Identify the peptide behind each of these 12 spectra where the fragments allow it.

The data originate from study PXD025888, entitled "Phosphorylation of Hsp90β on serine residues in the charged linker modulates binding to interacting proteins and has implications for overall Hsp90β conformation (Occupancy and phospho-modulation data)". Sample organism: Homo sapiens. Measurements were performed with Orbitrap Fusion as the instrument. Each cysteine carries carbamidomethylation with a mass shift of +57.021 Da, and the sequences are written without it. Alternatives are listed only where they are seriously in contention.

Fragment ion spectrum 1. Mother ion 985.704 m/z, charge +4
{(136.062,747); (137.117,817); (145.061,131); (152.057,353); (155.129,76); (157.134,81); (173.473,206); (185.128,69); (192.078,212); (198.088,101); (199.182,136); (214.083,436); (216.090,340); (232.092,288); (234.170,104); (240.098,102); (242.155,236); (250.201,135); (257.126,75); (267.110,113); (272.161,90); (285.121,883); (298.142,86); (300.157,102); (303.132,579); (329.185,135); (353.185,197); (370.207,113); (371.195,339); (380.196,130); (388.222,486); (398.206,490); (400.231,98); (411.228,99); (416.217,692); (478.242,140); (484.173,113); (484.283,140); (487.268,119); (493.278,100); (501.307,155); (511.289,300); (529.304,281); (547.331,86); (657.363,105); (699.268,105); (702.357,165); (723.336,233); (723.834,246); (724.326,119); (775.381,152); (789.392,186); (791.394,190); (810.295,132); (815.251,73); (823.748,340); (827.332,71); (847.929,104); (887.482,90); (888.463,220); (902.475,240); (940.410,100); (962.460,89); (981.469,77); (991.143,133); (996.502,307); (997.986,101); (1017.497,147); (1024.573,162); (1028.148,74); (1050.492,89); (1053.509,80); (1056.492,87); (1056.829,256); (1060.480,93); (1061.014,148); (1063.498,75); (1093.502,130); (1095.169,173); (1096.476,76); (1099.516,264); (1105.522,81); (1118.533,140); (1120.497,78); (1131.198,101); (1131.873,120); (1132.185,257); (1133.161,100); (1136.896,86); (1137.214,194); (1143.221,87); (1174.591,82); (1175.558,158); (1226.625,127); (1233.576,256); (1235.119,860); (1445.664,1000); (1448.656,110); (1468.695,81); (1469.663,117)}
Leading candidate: SGSALLQSQS(ph)STEDPK(+8)DEPAELK(+8)PDSEDLSSQSSASK(+8) (0.40) or SGSALLQSQSS(ph)TEDPK(+8)DEPAELK(+8)PDSEDLSSQSSASK(+8) (0.30) or SGSALLQS(ph)QSSTEDPK(+8)DEPAELK(+8)PDSEDLSSQSSASK(+8) (0.20) or SGSALLQSQSST(ph)EDPK(+8)DEPAELK(+8)PDSEDLSSQSSASK(+8) (0.10)
Positional isomers that this scan does not fully resolve.
Measured neutral mass: 3938.787 Da
Fragment matches for the first candidate: {"1445.664": "y14", "285.121": "b4-18", "1235.119": "y23^2", "137.117": "y1-18", "416.217": "b5", "303.132": "b4", "398.206": "b5-18", "388.222": "a5", "214.083": "b3-18", "823.748": "y23^3", "996.502": "y19^2", "511.289": "b6-18", "232.092": "b3", "529.304": "b6", "1233.576": "y12", "723.834": "y14^2+i", "902.475": "y9", "242.155": "internal LQ", "723.336": "y14^2", "791.394": "y15^2", "789.392": "y8", "1095.169": "y30^3", "702.357": "y7", "1175.558": "y32^3", "501.307": "a6", "1061.014": "y20^2", "1017.497": "y10", "1118.533": "y21^2", "478.242": "internal EDPK(+8)", "250.201": "internal LK(+8)", "329.185": "internal LQS", "145.061": "b2", "1226.625": "y23-17^2", "724.326": "y14^2+2i", "487.268": "y5", "657.363": "b7", "234.170": "internal PK(+8)", "847.929": "y16^2", "411.228": "internal PAEL", "400.231": "y4", "272.161": "internal SAL", "547.331": "internal PAELK(+8)", "298.142": "internal EPA", "157.134": "internal AL-28", "981.469": "parent-17^4", "155.129": "y1", "185.128": "internal AL"}

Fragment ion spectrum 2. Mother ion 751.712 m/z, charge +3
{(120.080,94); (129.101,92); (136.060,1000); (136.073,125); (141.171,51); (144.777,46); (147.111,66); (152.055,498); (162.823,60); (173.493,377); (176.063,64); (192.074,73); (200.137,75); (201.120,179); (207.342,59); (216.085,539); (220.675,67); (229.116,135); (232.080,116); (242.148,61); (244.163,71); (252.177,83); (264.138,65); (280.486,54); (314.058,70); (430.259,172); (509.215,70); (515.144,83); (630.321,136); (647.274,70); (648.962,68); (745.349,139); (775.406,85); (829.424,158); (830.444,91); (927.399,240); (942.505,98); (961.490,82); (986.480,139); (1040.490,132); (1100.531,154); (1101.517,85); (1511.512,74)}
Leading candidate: not identified
Measured neutral mass: 2252.114 Da

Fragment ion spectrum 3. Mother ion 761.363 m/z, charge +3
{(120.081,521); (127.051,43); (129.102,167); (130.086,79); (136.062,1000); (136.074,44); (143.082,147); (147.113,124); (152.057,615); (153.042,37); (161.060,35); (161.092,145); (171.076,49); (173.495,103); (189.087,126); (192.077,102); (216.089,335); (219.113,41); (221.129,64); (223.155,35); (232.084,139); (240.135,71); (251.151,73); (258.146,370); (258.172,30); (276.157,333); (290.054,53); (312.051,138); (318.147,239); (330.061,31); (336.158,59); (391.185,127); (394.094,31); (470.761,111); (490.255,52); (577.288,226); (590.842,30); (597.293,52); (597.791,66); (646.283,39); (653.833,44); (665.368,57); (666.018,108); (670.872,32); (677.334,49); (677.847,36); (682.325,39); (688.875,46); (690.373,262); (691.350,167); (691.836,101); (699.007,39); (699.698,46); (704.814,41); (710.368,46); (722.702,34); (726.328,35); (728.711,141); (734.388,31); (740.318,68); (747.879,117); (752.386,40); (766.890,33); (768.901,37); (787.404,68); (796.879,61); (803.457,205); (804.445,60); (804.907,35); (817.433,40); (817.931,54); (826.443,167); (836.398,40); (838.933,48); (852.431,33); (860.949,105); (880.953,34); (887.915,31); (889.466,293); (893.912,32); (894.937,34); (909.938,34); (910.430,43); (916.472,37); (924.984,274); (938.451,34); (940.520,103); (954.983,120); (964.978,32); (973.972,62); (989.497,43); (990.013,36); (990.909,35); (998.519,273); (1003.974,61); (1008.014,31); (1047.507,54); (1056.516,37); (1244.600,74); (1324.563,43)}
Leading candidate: STFAGS(ph)PERESIHILSVDEK (0.80) or STFAGSPERES(ph)IHILSVDEK (0.20)
Positional isomers that this scan does not fully resolve.
Measured neutral mass: 2281.067 Da
Fragment matches for the first candidate: {"120.081": "imm(F)", "258.146": "y2-18", "276.157": "y2", "889.466": "y16-98^2", "924.984": "y17-98^2", "998.519": "y18-98^2", "690.373": "y6", "318.147": "b3-18", "577.288": "y5", "803.457": "y7", "129.102": "y1-18", "826.443": "y14^2", "161.092": "a2", "728.711": "parent-98^3", "391.185": "y3", "189.087": "b2", "147.113": "y1", "954.983": "b18-98^2", "747.879": "b14-98^2", "470.761": "y8^2", "860.949": "y15-98^2", "940.520": "y8", "130.086": "y1-17", "1244.600": "b12-98", "251.151": "internal IH", "740.318": "b13^2", "973.972": "y17^2", "1003.974": "b18^2", "336.158": "b3", "1047.507": "y18^2", "817.931": "y14-17^2", "490.255": "y4", "171.076": "b2-18", "910.430": "y15^2+i", "1324.563": "b12-18", "219.113": "internal FA", "817.433": "y14-18^2", "768.901": "y13-18^2", "223.155": "internal IH-28", "909.938": "y15^2", "938.451": "y16^2", "964.978": "y17-18^2", "887.915": "b16-18^2"}

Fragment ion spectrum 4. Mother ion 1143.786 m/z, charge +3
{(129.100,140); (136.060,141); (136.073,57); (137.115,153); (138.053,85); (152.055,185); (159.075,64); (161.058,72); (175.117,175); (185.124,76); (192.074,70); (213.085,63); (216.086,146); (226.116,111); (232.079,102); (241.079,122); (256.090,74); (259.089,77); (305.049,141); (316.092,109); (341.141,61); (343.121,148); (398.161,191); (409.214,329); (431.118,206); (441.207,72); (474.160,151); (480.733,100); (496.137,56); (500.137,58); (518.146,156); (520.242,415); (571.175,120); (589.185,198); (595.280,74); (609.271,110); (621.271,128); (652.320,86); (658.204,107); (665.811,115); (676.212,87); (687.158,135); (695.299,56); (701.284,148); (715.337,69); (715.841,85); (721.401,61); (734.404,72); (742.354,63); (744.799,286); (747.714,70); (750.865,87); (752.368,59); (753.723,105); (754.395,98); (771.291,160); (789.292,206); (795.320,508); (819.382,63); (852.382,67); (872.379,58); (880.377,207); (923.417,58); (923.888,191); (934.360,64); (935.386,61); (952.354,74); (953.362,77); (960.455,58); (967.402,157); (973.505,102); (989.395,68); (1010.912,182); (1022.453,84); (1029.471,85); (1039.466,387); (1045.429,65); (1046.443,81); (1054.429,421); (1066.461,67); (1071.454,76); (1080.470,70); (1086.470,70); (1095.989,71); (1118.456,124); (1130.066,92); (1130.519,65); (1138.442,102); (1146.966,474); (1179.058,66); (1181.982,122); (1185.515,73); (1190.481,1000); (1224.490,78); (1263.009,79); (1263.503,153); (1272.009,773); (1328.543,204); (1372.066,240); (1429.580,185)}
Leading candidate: ASDS(ph)MDSLYSGQSSSSGITSCSDGTSNRDSFR (0.80) or AS(ph)DSMDSLYSGQSSSSGITSCSDGTSNRDSFR (0.20)
Positional isomers that this scan does not fully resolve.
Measured neutral mass: 3428.336 Da
Fragment matches for the first candidate: {"1190.481": "y23^2", "1272.009": "y24^2", "795.320": "y14^2", "1146.966": "y22^2", "1054.429": "y20^2", "520.242": "y9^2", "1039.466": "y9", "409.214": "y3", "744.799": "y13^2", "1372.066": "y26^2", "880.377": "y16^2", "789.292": "b8-98", "1328.543": "y25^2", "589.185": "b6-98", "923.888": "y17^2", "1429.580": "y27^2", "1010.912": "y19^2", "175.117": "y1", "967.402": "y18^2", "1263.503": "y24-17^2", "474.160": "b5-98", "343.121": "b4-98", "701.284": "y12^2", "687.158": "b6", "621.271": "y11^2", "1118.456": "y21^2", "1181.982": "y23-17^2", "1138.442": "y22-17^2", "676.212": "b7-98", "1022.453": "y9-17", "1263.009": "y24-18^2", "1224.490": "b12-98", "953.362": "b9-98+i", "952.354": "b9-98", "256.090": "b3-18", "441.207": "y7^2", "1045.429": "y20-18^2", "159.075": "b2", "136.073": "imm(Y)"}

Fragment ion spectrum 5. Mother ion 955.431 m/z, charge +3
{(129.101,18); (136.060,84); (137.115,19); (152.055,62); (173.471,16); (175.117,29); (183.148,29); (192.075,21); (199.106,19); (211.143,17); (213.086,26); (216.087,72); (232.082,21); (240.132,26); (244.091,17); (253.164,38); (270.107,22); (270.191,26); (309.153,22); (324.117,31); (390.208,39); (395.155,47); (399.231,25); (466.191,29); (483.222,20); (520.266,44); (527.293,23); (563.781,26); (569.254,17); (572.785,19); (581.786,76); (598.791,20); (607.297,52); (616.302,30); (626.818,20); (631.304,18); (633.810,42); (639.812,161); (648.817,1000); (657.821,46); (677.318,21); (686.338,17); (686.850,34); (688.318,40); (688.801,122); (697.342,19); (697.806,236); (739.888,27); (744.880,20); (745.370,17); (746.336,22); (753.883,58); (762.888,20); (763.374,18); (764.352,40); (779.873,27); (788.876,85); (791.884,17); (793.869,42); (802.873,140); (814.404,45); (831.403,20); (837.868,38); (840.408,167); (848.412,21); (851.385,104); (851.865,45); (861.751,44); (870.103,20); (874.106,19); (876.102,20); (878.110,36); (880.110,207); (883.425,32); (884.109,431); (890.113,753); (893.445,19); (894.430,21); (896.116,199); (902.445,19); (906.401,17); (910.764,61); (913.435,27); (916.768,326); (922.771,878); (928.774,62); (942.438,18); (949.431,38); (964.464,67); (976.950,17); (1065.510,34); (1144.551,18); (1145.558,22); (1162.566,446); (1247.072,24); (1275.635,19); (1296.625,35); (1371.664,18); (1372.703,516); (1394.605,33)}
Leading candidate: LREQGTES(ph)RSST(ph)PLPTISSSAENTR (0.85)
Measured neutral mass: 2863.271 Da
Fragment matches: {"922.771": "parent-98^3", "1372.703": "y13", "1162.566": "y11", "697.806": "b12-98^2", "802.873": "b14-98^2", "851.385": "y8", "581.786": "y11^2", "964.464": "y9", "607.297": "b11-98^2", "814.404": "b7", "851.865": "b14^2", "520.266": "b9-98^2", "764.352": "y7", "390.208": "y3", "253.164": "b2-17", "949.431": "parent-18^3", "1065.510": "y10", "686.850": "y13^2", "1394.605": "b12-98", "883.425": "b8-98", "175.117": "y1", "270.191": "b2", "563.781": "b10-98^2", "399.231": "b3", "527.293": "b4", "1145.558": "y11-18+i", "746.336": "y7-18", "677.318": "y6", "572.785": "y11-18^2", "1275.635": "y12", "893.445": "y17-98^2", "1144.551": "y11-18", "942.438": "y17^2", "976.950": "y18-98^2", "569.254": "b9^2"}

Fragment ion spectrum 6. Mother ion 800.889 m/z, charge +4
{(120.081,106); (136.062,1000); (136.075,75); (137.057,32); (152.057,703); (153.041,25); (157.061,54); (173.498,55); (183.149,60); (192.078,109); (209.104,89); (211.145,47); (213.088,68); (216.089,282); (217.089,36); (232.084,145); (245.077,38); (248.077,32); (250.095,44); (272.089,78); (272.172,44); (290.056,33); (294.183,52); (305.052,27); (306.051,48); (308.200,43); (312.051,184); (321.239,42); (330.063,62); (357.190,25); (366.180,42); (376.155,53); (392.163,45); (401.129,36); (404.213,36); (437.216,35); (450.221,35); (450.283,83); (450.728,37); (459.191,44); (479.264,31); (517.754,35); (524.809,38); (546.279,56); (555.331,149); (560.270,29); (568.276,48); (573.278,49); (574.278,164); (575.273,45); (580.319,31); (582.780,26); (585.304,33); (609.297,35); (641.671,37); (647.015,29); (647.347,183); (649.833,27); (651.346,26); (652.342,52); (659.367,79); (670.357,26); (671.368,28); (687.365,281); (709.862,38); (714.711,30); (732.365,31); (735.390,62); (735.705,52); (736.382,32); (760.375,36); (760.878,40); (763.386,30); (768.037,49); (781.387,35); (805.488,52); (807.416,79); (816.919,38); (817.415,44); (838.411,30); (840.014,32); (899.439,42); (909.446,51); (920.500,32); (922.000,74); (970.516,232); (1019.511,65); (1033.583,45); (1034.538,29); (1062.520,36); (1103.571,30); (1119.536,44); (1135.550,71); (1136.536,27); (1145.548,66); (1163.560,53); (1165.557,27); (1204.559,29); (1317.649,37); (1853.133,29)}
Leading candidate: AHLDHIPDYTPPLLTTIS(ph)PEQESDER(+10)K(+8) (0.95)
Measured neutral mass: 3199.527 Da
Fragment matches: {"687.365": "b6", "970.516": "y17-98^2", "574.278": "b5", "209.104": "b2", "450.283": "y3", "659.367": "a6", "136.075": "imm(Y)", "922.000": "y16-98^2", "1135.550": "y9", "1145.548": "b10-18", "1019.511": "y17^2", "546.279": "a5", "1163.560": "b10", "376.155": "internal PDY", "652.342": "y5", "909.446": "y7", "768.037": "y19^3", "573.278": "b10-18^2", "568.276": "y9^2", "575.273": "b5+i", "817.415": "y14-98^2+i", "308.200": "internal PPL", "899.439": "b8", "321.239": "y2", "366.180": "internal HLD", "760.878": "y13-98^2+i", "816.919": "y14-98^2", "709.862": "y12-98^2", "1317.649": "y11-98", "450.728": "b8^2+i", "760.375": "y13-98^2", "1062.520": "b9", "437.216": "b4", "781.387": "y6", "450.221": "b8^2", "479.264": "internal LDHI", "763.386": "y6-18", "1204.559": "y10-98", "1136.536": "y9+i"}

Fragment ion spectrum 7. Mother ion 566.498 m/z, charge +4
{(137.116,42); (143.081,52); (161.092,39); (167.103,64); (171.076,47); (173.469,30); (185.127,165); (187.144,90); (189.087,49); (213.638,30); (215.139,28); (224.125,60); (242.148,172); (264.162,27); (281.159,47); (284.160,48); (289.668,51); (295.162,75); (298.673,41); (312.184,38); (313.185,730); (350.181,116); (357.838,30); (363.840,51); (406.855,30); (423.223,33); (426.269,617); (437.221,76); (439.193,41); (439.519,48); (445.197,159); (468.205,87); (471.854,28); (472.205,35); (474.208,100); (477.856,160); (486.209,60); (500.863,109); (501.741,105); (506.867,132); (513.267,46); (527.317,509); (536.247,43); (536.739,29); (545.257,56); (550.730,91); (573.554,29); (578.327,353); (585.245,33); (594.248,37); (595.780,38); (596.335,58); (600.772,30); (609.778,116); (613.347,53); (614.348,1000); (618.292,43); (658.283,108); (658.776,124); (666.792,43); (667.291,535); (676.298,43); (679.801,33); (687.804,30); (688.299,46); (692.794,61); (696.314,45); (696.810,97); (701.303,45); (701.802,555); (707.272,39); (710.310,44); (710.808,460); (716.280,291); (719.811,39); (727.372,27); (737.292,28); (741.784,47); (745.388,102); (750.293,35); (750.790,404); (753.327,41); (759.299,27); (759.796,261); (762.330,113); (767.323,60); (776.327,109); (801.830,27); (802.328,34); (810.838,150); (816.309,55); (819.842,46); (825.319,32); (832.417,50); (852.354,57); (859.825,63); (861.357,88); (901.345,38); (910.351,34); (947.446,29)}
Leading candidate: R(+10)NS(ph)YR(+10)GHESEDSMSTLAGR(+10) (0.99)
Measured neutral mass: 2261.963 Da
Fragment matches: {"614.348": "y6", "313.185": "y3", "426.269": "y4", "667.291": "b11-98^2", "527.317": "y5", "710.808": "b12-98^2", "750.790": "b12-18^2", "716.280": "b11^2", "759.796": "b12^2", "242.148": "y2", "185.127": "y1", "477.856": "b11^3", "506.867": "b12^3", "609.778": "b10-98^2", "350.181": "b3-98", "776.327": "b13-98^2", "501.741": "b8-98^2", "745.388": "y7", "550.730": "b8^2", "187.144": "internal TL-28", "437.221": "b7-98^2", "859.825": "b14-18^2", "486.209": "b7^2", "596.335": "y6-18", "545.257": "b9-98^2", "816.309": "b13-18^2", "832.417": "y8", "189.087": "internal ST", "171.076": "internal ST-18", "281.159": "b2", "819.842": "b14-98^2", "298.673": "y6-18^2", "161.092": "internal ST-28", "707.272": "b11-18^2", "594.248": "b9^2", "910.351": "b15-18^2", "585.245": "b9-18^2", "825.319": "b13^2", "213.638": "y4^2", "947.446": "y9", "215.139": "internal TL", "264.162": "y5^2", "727.372": "y7-18"}

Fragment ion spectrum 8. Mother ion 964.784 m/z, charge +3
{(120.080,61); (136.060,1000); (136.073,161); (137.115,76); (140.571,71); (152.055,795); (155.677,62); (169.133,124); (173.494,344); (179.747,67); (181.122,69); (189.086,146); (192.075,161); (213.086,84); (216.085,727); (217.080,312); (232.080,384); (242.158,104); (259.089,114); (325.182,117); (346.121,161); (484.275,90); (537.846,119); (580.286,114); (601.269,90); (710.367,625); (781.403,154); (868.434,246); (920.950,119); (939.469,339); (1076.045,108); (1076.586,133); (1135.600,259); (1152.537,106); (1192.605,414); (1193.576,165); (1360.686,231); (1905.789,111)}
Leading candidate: no peptide assigned
Measured neutral mass: 2891.330 Da

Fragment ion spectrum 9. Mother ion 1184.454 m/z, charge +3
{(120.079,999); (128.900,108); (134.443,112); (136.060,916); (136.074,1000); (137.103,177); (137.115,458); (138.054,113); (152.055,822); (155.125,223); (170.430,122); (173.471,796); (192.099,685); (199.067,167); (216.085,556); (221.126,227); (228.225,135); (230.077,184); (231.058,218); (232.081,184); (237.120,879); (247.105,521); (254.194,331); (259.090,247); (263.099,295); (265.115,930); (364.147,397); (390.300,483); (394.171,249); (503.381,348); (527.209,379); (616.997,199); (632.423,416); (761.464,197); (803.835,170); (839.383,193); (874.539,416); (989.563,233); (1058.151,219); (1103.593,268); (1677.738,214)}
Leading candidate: unidentified
Measured neutral mass: 3550.340 Da

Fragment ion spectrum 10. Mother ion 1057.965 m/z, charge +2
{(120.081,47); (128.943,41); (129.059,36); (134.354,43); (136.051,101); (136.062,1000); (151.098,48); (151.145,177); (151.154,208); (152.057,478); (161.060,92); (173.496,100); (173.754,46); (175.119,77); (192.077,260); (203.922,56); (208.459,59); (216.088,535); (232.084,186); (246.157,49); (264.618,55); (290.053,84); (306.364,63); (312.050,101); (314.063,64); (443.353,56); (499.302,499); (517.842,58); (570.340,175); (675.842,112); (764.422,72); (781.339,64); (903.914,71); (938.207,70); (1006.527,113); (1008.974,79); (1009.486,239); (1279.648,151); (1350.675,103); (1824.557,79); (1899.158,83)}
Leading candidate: unassigned
Measured neutral mass: 2113.915 Da

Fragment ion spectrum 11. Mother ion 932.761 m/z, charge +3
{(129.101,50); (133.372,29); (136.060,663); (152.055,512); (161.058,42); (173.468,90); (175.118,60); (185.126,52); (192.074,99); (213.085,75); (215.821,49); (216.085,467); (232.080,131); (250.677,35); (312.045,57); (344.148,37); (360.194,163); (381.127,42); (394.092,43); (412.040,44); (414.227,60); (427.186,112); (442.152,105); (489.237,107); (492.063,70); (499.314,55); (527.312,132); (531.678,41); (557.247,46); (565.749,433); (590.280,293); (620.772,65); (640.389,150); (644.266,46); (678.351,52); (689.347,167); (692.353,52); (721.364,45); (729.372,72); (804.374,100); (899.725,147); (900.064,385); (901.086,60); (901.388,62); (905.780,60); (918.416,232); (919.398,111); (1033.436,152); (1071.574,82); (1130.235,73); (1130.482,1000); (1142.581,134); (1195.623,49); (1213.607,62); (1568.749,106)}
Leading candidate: KEGVILTNESAAS(ph)TGQPDNDVTEGQR (0.60) or KEGVILTNESAAST(ph)GQPDNDVTEGQR (0.35)
Positional isomers that this scan does not fully resolve.
Measured neutral mass: 2795.261 Da
Fragment matches for the first candidate: {"1130.482": "y10", "565.749": "y10^2", "590.280": "y5", "918.416": "y8", "689.347": "y6", "360.194": "y3", "1033.436": "y9", "640.389": "b6", "1142.581": "b11", "527.312": "b5", "489.237": "y4", "1568.749": "b16-98", "442.152": "internal PDND", "804.374": "y7", "213.085": "internal PD", "620.772": "y11-18^2", "901.388": "y8-17", "1213.607": "b12", "414.227": "b4", "175.118": "y1", "499.314": "a5", "692.353": "b14-98^2", "1195.623": "b12-18"}

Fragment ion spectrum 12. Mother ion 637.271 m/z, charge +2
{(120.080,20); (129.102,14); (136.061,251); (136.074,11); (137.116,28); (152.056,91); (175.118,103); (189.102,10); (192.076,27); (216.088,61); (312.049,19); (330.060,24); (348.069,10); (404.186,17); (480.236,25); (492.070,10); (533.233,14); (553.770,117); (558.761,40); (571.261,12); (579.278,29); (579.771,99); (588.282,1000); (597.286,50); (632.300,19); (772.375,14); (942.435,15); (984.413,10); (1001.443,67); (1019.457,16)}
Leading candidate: S(ph)FGNRVENDR (0.99)
Measured neutral mass: 1272.527 Da
Fragment matches: {"588.282": "parent-98^2", "553.770": "y9^2", "175.118": "y1", "1001.443": "b9-98", "480.236": "y8^2", "120.080": "imm(F)", "632.300": "y5", "404.186": "y3", "942.435": "y8-17", "533.233": "y4", "772.375": "b7-98"}